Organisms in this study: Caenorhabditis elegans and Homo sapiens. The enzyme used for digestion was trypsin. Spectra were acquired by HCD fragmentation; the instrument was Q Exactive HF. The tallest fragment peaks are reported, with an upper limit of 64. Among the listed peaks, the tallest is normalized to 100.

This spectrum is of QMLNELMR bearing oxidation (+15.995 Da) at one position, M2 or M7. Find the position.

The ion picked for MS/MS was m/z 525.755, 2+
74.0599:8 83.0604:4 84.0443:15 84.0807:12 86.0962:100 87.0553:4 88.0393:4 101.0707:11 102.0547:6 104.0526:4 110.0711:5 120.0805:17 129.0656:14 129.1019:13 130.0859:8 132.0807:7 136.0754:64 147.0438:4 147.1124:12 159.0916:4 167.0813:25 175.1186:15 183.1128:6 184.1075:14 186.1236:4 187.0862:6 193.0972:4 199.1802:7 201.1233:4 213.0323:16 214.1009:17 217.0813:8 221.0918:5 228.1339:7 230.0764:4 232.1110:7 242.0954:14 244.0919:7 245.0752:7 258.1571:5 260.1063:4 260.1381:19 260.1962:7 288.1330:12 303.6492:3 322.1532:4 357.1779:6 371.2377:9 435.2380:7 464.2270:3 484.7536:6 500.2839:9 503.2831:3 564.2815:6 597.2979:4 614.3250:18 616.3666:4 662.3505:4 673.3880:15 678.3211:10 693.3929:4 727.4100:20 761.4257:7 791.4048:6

The signal assigned to y3 at 435.2380, y4 at 564.2815 and y5 at 678.3211 is compatible with M7 and not with M2. The modification resides on M7; written in full, QMLNELM[Oxidation]R.

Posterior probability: 0.99
Peak assignments: {"175.1186": "y1 +R", "322.1532": "y2 +M[Oxidation]", "435.2380": "y3 +L", "564.2815": "y4 +E", "678.3211": "y5 +N", "791.4048": "y6 +L", "260.1063": "b2 +QM", "258.1571": "y2-CH4SO", "371.2377": "y3-CH4SO", "500.2839": "y4-CH4SO", "614.3250": "y5-CH4SO", "727.4100": "y6-CH4SO", "242.0954": "b2-H2O", "101.0707": "a1", "232.1110": "a2", "357.1779": "internal LNE", "84.0443": "imm E-H2O", "86.0962": "imm L/I", "87.0553": "imm N", "102.0547": "imm E", "104.0526": "imm M"}